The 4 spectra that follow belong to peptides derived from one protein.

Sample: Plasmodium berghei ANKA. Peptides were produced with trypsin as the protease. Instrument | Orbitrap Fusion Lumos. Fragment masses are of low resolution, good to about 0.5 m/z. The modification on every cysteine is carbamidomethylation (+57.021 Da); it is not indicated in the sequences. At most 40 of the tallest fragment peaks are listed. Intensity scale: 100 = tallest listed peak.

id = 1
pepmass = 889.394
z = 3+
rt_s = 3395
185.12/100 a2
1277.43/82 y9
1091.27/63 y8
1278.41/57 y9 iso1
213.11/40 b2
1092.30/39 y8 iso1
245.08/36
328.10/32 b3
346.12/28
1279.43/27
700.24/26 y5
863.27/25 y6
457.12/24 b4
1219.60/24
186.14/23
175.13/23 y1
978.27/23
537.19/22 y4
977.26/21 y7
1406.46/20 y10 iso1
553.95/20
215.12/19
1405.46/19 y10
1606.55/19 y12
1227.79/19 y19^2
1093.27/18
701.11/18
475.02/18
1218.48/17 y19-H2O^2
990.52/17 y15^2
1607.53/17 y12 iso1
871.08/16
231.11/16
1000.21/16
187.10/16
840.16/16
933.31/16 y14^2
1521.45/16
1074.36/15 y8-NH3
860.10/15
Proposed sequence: IVDETEDEESNKWNNYYNFTR
ID confidence: firm, 99%
Alternative assignments: none in contention

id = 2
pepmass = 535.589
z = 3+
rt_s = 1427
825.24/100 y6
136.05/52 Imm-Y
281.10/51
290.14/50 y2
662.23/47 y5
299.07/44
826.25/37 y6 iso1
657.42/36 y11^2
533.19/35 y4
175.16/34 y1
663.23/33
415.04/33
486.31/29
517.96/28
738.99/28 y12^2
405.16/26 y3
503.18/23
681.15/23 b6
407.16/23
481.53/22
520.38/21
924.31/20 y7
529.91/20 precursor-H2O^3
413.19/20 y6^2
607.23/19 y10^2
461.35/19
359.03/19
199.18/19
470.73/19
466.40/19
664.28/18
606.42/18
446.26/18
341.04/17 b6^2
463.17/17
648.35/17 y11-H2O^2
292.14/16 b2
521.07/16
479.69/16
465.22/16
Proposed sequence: KYTSNSVYEKDDR
ID confidence: firm, 99%
Alternative assignments: none in contention

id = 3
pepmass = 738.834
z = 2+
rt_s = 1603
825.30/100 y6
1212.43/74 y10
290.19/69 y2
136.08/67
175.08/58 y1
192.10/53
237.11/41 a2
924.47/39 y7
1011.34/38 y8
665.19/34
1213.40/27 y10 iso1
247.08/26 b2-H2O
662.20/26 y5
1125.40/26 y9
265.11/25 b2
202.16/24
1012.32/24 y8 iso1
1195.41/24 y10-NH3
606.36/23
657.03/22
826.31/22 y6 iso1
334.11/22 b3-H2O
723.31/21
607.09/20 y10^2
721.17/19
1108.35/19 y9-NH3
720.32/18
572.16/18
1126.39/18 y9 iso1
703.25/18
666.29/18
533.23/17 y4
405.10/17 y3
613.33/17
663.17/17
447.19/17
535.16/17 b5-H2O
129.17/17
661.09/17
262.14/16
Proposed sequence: YTSNSVYEKDDR
ID confidence: firm, 99%
Alternative assignments: none in contention

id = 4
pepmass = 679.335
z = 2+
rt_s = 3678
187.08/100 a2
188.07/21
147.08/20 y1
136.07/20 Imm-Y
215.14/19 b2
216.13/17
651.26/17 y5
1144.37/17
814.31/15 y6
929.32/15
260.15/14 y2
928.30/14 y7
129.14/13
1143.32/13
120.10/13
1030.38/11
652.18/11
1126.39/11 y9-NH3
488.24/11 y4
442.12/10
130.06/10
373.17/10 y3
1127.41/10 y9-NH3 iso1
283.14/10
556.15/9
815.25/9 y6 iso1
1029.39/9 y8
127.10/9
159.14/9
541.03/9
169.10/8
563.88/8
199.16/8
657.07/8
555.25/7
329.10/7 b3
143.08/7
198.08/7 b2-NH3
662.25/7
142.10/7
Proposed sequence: DVNTNYYDIIK
ID confidence: firm, 99%
Alternative assignments: none in contention

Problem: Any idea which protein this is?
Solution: guanylate cyclase (PBANKA_0910300, A0A509ALT1).